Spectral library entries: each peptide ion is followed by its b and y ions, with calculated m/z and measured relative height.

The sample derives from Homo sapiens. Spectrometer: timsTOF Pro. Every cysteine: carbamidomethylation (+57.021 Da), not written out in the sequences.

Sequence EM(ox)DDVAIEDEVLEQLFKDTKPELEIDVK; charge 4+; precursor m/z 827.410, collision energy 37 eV
1) 277.085 = 755 b2
2) 392.112 = 422 b3
3) 471.761 = 999 y8 2+
4) 586.332 = 458 y10 2+
5) 606.208 = 440 b5
6) 643.846 = 624 y11 2+
7) 677.245 = 380 b6
8) 901.999 = 470 y15 2+
9) 919.371 = 434 b8
10) 942.514 = 291 y8
11) 966.520 = 476 y16 2+
12) 1023.062 = 268 y17 2+
13) 1034.398 = 363 b9
14) 1070.609 = 291 y9
15) 1137.117 = 369 y19 2+
16) 1194.631 = 559 y20 2+
17) 1259.152 = 327 y21 2+
18) 1351.213 = 500 y23 2+

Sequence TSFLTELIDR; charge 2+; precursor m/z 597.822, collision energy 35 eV
1) 449.239 = 730 b4
2) 516.314 = 428 y4
3) 645.357 = 198 y5
4) 746.404 = 999 y6
5) 792.414 = 285 b7
6) 859.488 = 412 y7
7) 1006.557 = 406 y8
8) 1093.589 = 395 y9

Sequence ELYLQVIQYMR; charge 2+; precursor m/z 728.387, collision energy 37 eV
1) 243.134 = 303 b2
2) 406.197 = 512 b3
3) 469.223 = 459 y3
4) 519.281 = 340 b4
5) 597.281 = 999 y4
6) 647.340 = 217 b5
7) 710.365 = 434 y5
8) 746.408 = 266 b6
9) 809.434 = 467 y6
10) 937.492 = 74 y7
11) 1050.576 = 135 y8
12) 1213.640 = 401 y9

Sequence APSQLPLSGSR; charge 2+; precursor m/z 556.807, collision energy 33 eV
1) 406.204 = 74 y4
2) 497.272 = 200 b5
3) 519.289 = 255 y5
4) 616.341 = 999 y6
5) 729.425 = 403 y7
6) 857.484 = 226 y8
7) 944.516 = 33 y9
8) 1041.569 = 278 y10

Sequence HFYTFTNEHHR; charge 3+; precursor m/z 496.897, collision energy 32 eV
1) 285.135 = 319 b2
2) 312.178 = 720 y2
3) 448.198 = 999 b3
4) 449.237 = 720 y3
5) 578.279 = 172 y4
6) 692.322 = 360 y5
7) 696.314 = 540 b5
8) 793.370 = 418 y6
9) 940.438 = 549 y7
10) 1041.486 = 369 y8

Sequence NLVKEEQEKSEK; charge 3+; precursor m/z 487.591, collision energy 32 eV
1) 363.187 = 772 y3
2) 567.786 = 772 y9 2+
3) 620.325 = 653 y5
4) 748.384 = 781 y6
5) 877.426 = 544 y7
6) 1134.564 = 999 y9

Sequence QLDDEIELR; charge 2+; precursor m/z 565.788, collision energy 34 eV
1) 288.203 = 853 y2
2) 417.246 = 989 y3
3) 530.330 = 999 y4
4) 659.372 = 468 y5
5) 774.399 = 427 y6
6) 889.426 = 531 y7
7) 1002.510 = 728 y8

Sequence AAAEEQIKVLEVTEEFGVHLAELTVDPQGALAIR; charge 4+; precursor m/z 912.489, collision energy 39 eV
1) 413.251 = 999 y8 2+
2) 470.759 = 485 b9 2+
3) 470.764 = 641 y9 2+
4) 570.822 = 647 y11 2+
5) 600.262 = 445 b6
6) 600.383 = 491 y6
7) 627.364 = 629 y12 2+
8) 641.356 = 612 b12 2+
9) 691.880 = 704 b13 2+
10) 713.346 = 600 b7
11) 728.441 = 629 y7
12) 820.923 = 600 b15 2+
13) 825.494 = 519 y8
14) 940.510 = 421 b9
15) 940.521 = 341 y9
16) 1039.589 = 115 y10
17) 1068.576 = 456 y20 2+
18) 1133.092 = 173 b21 2+
19) 1182.636 = 179 b11
20) 1183.621 = 370 y22 2+
21) 1197.613 = 52 b22 2+
22) 1254.155 = 381 b23 2+
23) 1304.679 = 491 b24 2+
24) 1354.213 = 225 b25 2+
25) 1411.727 = 329 b26 2+
26) 1511.795 = 52 b14

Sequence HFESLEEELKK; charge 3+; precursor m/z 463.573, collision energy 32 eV
1) 414.177 = 850 b3
2) 501.209 = 805 b4
3) 646.377 = 999 y5
4) 743.336 = 134 b6
5) 775.420 = 432 y6

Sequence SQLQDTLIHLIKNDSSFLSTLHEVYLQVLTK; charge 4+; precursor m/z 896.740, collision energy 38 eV
1) 216.098 = 835 b2
2) 329.182 = 756 b3
3) 361.245 = 782 y3
4) 457.241 = 776 b4
5) 460.313 = 743 y4
6) 518.775 = 657 b9 2+
7) 572.267 = 394 b5
8) 575.317 = 394 b10 2+
9) 588.372 = 434 y5
10) 615.348 = 946 y10 2+
11) 671.890 = 579 y11 2+
12) 673.315 = 467 b6
13) 695.906 = 500 b12 2+
14) 701.456 = 315 y6
15) 752.928 = 585 b13 2+
16) 765.930 = 710 y13 2+
17) 786.399 = 276 b7
18) 810.441 = 500 b14 2+
19) 822.472 = 539 y14 2+
20) 864.519 = 467 y7
21) 896.006 = 421 y15 2+
22) 897.473 = 579 b16 2+
23) 963.587 = 322 y8
24) 983.038 = 513 y17 2+
25) 1036.542 = 861 b9
26) 1040.552 = 690 y18 2+
27) 1071.066 = 657 b19 2+
28) 1092.630 = 703 y9
29) 1097.573 = 611 y19 2+
30) 1161.621 = 999 y20 2+
31) 1178.131 = 447 b21 2+
32) 1218.163 = 355 y21 2+
33) 1229.689 = 329 y10
34) 1246.661 = 453 b22 2+
35) 1262.710 = 315 b11
36) 1342.773 = 276 y11
37) 1343.234 = 519 y23 2+
38) 1456.318 = 453 y25 2+

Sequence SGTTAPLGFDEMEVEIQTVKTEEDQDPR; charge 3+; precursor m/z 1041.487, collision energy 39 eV
1) 272.172 = 213 y2
2) 418.193 = 582 b5
3) 515.246 = 553 b6
4) 515.257 = 611 y4
5) 628.330 = 553 b7
6) 630.284 = 514 y5
7) 685.352 = 582 b8
8) 989.417 = 582 y8
9) 1146.021 = 999 y19 2+
10) 1353.134 = 796 y23 2+
11) 1388.653 = 834 y24 2+
12) 1439.177 = 776 y25 2+

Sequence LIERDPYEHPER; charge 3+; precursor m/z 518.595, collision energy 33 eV
1) 401.214 = 919 y3
2) 512.319 = 627 b4
3) 521.733 = 759 y8 2+
4) 538.273 = 999 y4
5) 577.285 = 766 b9 2+
6) 627.346 = 416 b5
7) 664.305 = 744 y10 2+
8) 667.316 = 700 y5
9) 720.847 = 539 y11 2+
10) 724.399 = 423 b6
11) 830.379 = 146 y6
12) 887.462 = 481 b7
13) 927.432 = 95 y7
14) 1016.505 = 175 b8

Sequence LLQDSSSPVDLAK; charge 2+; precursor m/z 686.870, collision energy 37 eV
1) 355.234 = 999 b3
2) 446.261 = 194 y4
3) 642.382 = 403 y6
4) 729.414 = 492 y7
5) 816.446 = 596 y8
6) 903.478 = 319 y9
7) 1018.505 = 261 y10
8) 1146.564 = 450 y11

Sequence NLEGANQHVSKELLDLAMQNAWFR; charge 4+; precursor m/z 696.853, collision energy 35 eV
1) 228.134 = 327 b2
2) 322.187 = 447 y2
3) 357.177 = 202 b3
4) 414.198 = 375 b4
5) 476.727 = 538 y7 2+
6) 508.267 = 543 y3
7) 579.304 = 629 y4
8) 599.278 = 303 b6
9) 693.347 = 682 y5
10) 710.863 = 418 b13 2+
11) 727.337 = 380 b7
12) 739.385 = 552 y12 2+
13) 767.405 = 303 b14 2+
14) 803.906 = 562 y13 2+
15) 821.405 = 999 y6
16) 824.918 = 418 b15 2+
17) 864.396 = 125 b8
18) 881.460 = 317 b16 2+
19) 916.979 = 476 b17 2+
20) 952.446 = 466 y7
21) 961.004 = 428 y16 2+
22) 963.464 = 389 b9
23) 982.499 = 442 b18 2+
24) 1023.483 = 418 y8
25) 1050.496 = 115 b10
26) 1136.567 = 480 y9
27) 1251.594 = 456 y10